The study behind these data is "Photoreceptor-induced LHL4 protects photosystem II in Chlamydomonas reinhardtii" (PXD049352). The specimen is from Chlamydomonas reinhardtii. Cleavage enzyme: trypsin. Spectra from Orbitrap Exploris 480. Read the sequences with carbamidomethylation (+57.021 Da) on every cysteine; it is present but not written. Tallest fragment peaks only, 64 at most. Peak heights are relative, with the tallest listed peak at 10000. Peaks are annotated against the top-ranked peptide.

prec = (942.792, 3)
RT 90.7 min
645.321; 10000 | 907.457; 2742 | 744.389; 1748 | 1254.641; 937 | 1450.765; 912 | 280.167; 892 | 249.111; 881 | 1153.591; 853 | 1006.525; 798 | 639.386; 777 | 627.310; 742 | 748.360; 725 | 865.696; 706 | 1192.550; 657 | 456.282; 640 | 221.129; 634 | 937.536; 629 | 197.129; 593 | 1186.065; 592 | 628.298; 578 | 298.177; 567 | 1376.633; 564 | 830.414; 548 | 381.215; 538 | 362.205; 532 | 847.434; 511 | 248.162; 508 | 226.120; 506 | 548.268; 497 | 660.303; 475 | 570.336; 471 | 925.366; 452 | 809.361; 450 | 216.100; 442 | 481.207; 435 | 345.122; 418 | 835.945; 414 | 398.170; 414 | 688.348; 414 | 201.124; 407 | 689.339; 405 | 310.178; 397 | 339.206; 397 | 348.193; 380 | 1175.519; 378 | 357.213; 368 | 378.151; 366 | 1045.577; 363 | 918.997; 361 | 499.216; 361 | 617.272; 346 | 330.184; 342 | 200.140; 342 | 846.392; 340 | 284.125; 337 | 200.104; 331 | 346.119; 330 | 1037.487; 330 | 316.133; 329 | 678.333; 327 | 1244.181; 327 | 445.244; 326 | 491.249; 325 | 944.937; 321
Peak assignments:
y2	248.162
y3	362.205
y4	491.249
y5	548.268
y6	645.321
y7	744.389
y8	907.457
y9	1006.525
y10	1153.591
y11	1254.641
y13	1450.765
b2	201.124
b3	348.193
b7	748.360
b8	847.434
b11	1192.550
b13	1376.633
y6-18	627.310
y6-17	628.298
b3-18	330.184
b6-17	660.303
b8-17	830.414
b11-17	1175.519
int. PV	197.129
int. TN	216.100
int. PVT-18	280.167
int. PGE	284.125
int. PVT	298.177
int. CPS	345.122
int. ANC	346.119
int. PSPV	381.215
int. PGEN	398.170
int. PVTF	445.244
int. PGENT	499.216
Putative IDs:
1. LSFTNNAVANCPSPVTFVYVPGENTK: probable
Calculated mass: 2825.3694 Da
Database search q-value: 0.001
Order taken from the database: L1-S2, T4-A7, A9-C11, P12-S13, P14-V15, T25-K26